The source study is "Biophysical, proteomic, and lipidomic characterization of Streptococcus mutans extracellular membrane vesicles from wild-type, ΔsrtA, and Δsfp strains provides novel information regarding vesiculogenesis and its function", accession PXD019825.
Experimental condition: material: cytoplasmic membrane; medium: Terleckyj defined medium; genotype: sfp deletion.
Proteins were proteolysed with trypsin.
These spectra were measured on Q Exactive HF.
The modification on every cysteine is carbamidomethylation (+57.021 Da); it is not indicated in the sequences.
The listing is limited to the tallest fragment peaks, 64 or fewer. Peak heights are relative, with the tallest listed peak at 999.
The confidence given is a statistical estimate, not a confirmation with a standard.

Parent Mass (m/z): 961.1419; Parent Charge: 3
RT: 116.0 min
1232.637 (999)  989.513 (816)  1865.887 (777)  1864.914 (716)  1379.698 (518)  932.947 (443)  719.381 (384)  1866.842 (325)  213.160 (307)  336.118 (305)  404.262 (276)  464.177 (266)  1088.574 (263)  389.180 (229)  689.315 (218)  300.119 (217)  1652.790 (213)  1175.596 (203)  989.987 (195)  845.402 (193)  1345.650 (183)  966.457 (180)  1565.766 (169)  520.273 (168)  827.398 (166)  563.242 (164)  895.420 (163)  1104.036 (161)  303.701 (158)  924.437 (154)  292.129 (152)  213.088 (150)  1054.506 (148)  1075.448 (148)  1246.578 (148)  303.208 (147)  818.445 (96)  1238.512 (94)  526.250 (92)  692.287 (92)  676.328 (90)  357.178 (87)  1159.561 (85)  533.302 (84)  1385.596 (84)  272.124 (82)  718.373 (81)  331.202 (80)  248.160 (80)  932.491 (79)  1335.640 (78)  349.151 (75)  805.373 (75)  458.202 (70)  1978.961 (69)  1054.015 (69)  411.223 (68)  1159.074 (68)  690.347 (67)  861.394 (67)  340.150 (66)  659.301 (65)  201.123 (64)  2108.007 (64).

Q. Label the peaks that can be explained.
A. internal PD 213.088 | b2 213.160 | internal VDG 272.124 | internal YQ 292.129 | internal PDS 300.119 | y2 303.208 | internal DGY 336.118 | internal GYQ 349.151 | internal QVE 357.178 | y3 404.262 | internal DGYQ 464.177 | y4 533.302 | b6-NH3 659.301 | b6 676.328 | y12^2+ 690.347 | y5 719.381 | y6 818.445 | y16-NH3^2+ 924.437 | y7 932.491 | y16^2+ 932.947 | y8 989.513 | y18^2+ 1054.015 | y9 1088.574 | y20-NH3^2+ 1159.074 | y10 1175.596 | y11 1232.637 | y12 1379.698 | y13 1565.766 | y14 1652.790 | y16 1864.914

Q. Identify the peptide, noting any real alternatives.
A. IVDGYQVELPDSWFGSVGNVWETRK, 99%

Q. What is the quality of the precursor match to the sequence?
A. The deviation from the calculated m/z of 961.1434 is -1.5 ppm.